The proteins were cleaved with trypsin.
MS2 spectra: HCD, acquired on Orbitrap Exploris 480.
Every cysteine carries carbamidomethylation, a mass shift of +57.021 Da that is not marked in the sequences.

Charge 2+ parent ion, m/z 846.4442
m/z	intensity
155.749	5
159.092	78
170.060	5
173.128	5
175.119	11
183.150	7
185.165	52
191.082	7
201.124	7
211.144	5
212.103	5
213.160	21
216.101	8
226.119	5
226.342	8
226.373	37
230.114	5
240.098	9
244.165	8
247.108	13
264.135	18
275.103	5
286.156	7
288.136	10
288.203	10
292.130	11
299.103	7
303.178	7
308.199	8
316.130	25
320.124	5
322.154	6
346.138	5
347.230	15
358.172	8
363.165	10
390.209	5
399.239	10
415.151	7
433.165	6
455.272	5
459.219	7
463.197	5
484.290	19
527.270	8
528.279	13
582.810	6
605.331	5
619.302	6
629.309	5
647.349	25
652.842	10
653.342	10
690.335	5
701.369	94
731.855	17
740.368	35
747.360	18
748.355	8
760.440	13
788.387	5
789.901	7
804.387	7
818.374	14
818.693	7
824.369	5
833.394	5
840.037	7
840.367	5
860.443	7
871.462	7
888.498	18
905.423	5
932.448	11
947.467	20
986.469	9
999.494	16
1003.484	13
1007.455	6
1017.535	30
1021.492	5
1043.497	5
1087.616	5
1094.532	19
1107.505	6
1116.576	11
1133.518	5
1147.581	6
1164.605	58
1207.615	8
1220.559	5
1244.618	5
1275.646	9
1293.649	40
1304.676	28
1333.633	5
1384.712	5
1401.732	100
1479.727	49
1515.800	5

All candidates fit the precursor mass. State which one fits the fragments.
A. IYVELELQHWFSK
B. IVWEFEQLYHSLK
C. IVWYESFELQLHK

Best fit: B
Compare the matched b and y ions: 1 for A, 17 for B and 6 for C.

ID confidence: very high, 99%
Matched peaks: imm(W) at 159.092, y9 at 1164.605, a2 at 185.165, y11 at 1479.727, y10 at 1293.649, y11++ at 740.368, y8 at 1017.535, y5 at 647.349, b2 at 213.160, y4 at 484.290, y7 at 888.498, y11-NH3++ at 731.855, y3 at 347.230, y6 at 760.440, b4 at 528.279, b7 at 932.448, b3 at 399.239, y10-H2O at 1275.646, y12++ at 789.901, b6 at 804.387, y7-NH3 at 871.462, y9++ at 582.810, y9-NH3 at 1147.581, int. WEF at 463.197
Further peaks fit a co-eluting peptide: QYASLTGTQALPPLFSLGYHQSR (3+), giving y1 at 175.119, b2 at 292.130, b3 at 363.165, y3 at 390.209, y4 at 527.270, y5 at 690.335, y7 at 860.443, y8 at 947.467, b10 at 1021.492, y9 at 1094.532, y11 at 1304.676, y12 at 1401.732